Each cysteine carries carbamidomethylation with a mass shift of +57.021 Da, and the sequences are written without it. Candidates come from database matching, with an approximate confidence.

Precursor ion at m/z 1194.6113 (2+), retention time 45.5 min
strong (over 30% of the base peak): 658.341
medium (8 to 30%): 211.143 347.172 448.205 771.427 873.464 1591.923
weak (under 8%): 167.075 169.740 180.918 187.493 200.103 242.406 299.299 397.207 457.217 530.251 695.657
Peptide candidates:
#1 QFAQVGNTTWGNLVTIPIADDK [tentative]
Observed mass: 2387.208 Da
Assigned peaks:
m/z 448.205: y4+
m/z 658.341: y6+
m/z 771.427: y7+
m/z 347.172: b3+
m/z 457.217: b4-H2O+
m/z 200.103: internal AQ
m/z 211.143: internal IP
m/z 397.207: internal PIAD

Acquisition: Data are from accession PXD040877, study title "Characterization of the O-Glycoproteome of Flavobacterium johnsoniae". Origin (species): Flavobacterium johnsoniae UW101. Sample details: strain: UW101; extract: SDS-PAGE gel bands, trypsin digest. The proteins were cleaved with trypsin. For these measurements the instrument was Orbitrap Fusion Lumos.